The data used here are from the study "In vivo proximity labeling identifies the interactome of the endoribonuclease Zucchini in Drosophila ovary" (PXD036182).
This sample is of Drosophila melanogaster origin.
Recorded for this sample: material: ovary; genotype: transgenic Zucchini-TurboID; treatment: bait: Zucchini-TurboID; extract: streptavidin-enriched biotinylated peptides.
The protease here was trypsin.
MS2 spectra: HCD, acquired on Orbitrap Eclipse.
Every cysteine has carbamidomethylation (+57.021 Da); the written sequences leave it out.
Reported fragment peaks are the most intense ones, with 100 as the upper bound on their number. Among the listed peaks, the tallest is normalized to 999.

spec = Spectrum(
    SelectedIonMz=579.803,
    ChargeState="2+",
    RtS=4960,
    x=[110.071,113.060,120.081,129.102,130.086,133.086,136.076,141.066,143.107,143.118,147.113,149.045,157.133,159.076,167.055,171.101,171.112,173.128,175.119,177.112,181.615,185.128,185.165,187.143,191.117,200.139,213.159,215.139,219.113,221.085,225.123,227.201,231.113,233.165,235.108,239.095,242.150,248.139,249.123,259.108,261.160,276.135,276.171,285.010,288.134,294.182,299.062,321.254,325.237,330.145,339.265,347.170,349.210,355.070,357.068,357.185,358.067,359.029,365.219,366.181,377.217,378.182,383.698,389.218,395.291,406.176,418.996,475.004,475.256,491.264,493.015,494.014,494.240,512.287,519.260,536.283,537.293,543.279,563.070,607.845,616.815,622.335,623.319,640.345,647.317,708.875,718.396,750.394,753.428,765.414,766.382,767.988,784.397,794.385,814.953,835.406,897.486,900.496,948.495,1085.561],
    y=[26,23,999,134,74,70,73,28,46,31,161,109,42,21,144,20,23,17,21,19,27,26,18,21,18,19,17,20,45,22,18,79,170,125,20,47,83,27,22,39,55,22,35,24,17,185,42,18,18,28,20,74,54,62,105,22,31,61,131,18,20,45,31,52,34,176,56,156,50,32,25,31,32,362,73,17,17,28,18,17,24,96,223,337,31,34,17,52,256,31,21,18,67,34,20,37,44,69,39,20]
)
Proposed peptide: (pyro)-QFFLQFAFK
How sure: confident, 99%
Modifications: cyclisation to pyroglutamate on the N-terminus; Elemental formula: C61H79N11O12; Calculated monoisotopic mass: 1157.5910 Da; Matched intensity: 62%; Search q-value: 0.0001; From protein: Splicing factor 3A subunit 2 (Sf3a2, Q9VU15); Residues the ladder does not order: Q1-F2
Matched peaks: 147.113 [y1] | 294.182 [y2] | 365.219 [y3] | 512.287 [y4] | 640.345 [y5] | 753.428 [y6] | 377.217 [y6²⁺] | 900.496 [y7] | 259.108 [b2] | 406.176 [b3] | 519.260 [b4] | 647.317 [b5] | 794.385 [b6] | 129.102 [y1-H2O] | 130.086 [y1-NH3] | 276.171 [y2-H2O] | 623.319 [y5-NH3] | 231.113 [a2] | 378.182 [a3] | 491.264 [a4] | 191.117 [int FA-CO] | 219.113 [int FA] | 233.165 [int FL-CO] | 242.150 [int LQ] | 248.139 [int QF-CO] | 261.160 [int FL] | 276.135 [int QF] | 347.170 [int QFA] | 366.181 [int FAF] | 389.218 [int FLQ] | 494.240 [int QFAF] | 536.283 [int FFLQ] | 120.081 [imm. F]